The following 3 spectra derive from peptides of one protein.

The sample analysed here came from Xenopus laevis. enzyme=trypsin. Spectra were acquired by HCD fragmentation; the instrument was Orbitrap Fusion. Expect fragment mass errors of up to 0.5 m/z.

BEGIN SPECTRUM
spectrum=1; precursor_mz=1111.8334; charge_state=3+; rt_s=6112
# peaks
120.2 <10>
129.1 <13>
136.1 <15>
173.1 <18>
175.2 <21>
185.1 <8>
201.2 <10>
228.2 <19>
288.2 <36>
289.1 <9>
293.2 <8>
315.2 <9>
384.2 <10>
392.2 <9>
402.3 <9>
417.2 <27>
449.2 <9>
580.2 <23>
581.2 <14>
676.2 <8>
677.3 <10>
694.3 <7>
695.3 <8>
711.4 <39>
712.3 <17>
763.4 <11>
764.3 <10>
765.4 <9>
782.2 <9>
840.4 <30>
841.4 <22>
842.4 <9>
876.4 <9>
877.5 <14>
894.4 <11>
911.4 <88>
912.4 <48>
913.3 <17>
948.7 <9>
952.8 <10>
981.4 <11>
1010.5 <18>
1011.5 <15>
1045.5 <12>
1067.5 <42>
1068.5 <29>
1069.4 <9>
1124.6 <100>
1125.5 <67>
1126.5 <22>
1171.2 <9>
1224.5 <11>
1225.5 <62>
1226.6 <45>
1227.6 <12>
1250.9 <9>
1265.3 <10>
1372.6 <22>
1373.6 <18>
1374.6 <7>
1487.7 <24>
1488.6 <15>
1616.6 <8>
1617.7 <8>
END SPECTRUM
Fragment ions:
175.2  y1
288.2  y2
417.2  y3
580.2  y4
711.4  y5
840.4  y6
911.4  y7
1010.5  y8
1067.5  y9
1124.6  y10
1225.5  y11
1372.6  y12
1487.7  y13
1616.6  y14
228.2  b2
315.2  b3
402.3  b4
894.4  b8
384.2  b4-H2O
676.2  b6-H2O
677.3  b6-NH3
763.4  b7-H2O
876.4  b8-H2O
981.4  b9 or b19++
120.2  Imm-F
136.1  Imm-Y
712.3  y5 13C
912.4  y7 13C
1068.5  y9 13C
1125.5  y10 13C
1226.6  y11 13C
1373.6  y12 13C
1488.6  y13 13C
1617.7  y14 13C
Potential peptides: {"LNSSYESLSGGSTTEGFEDFTGGVAEMYELR": "99%"}

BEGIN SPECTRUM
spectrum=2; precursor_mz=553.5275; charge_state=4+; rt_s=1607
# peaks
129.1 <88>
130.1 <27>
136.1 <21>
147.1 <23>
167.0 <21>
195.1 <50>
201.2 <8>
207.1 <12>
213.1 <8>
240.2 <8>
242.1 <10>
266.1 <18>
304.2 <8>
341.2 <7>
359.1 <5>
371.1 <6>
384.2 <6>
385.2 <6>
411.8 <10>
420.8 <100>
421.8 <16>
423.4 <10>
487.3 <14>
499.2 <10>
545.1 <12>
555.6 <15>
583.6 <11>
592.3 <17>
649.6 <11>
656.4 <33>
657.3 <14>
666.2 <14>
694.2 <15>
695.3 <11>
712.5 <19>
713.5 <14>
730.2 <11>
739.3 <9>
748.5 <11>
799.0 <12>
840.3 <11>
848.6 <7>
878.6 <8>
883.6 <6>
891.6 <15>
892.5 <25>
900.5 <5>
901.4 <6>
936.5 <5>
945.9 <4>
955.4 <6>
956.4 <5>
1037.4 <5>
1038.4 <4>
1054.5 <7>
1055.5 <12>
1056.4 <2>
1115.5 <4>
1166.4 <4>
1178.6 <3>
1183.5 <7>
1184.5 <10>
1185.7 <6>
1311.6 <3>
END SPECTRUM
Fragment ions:
147.1  y1
840.3  y7
420.8  y7++
955.4  y8
1054.5  y9
1183.5  y10
592.3  y10++
1311.6  y11
656.4  y11++
748.5  y13++
799.0  y14++
848.6  y15++
649.6  y17+++
195.1  b2
266.1  b3
900.5  b9
129.1  y1-H2O
1037.4  y9-NH3
1166.4  y10-NH3
739.3  y13-H2O++
167.0  a2
136.1  Imm-Y
1038.4  y9-NH3 13C
Potential peptides: {"GHAYSVTALKEVDYRGGMEK": "99%"}

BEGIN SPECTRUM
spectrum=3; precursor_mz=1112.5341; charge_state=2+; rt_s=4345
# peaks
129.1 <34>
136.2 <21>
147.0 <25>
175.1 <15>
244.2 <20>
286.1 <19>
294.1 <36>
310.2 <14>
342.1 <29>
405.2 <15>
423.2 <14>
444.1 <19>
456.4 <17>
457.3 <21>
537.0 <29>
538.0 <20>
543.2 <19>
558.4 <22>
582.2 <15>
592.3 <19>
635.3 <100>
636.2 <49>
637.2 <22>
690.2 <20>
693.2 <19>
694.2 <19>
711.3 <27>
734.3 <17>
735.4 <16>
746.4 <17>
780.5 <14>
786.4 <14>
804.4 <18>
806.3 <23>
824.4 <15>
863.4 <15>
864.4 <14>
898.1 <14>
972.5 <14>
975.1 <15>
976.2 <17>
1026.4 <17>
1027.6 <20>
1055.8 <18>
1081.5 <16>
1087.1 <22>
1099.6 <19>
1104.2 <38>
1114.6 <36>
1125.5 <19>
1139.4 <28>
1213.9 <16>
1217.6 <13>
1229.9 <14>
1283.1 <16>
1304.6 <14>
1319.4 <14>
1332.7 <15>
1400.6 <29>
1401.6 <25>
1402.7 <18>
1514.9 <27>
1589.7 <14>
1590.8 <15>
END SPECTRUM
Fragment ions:
147.0  y1
294.1  y2
423.2  y3
635.3  y5
734.3  y6
1026.4  y8
1125.5  y9
1400.6  y12
711.3  b7
824.4  b8
1099.6  b11
1589.7  b15
405.2  y3-H2O
592.3  b6-H2O
693.2  b7-H2O
694.2  b7-NH3
806.3  b8-H2O
1081.5  b11-H2O
582.2  a6
129.1  b2 or y1-H2O
863.4  y7 or b9-H2O
636.2  y5 13C
1401.6  y12 13C
1590.8  b15 13C
Potential peptides: {"AGQDTHTIGFAVYEVPDEFK": "99%"}

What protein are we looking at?
Calpain-1 catalytic subunit (capn11.L, Q6PAF2).

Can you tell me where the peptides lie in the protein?
LNSSYESLSGGSTTEGFEDFTGGVAEMYELR (191-221), GHAYSVTALKEVDYRGGMEK (264-283), AGQDTHTIGFAVYEVPDEFK (425-444).

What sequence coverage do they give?
71 of its 704 residues (10%).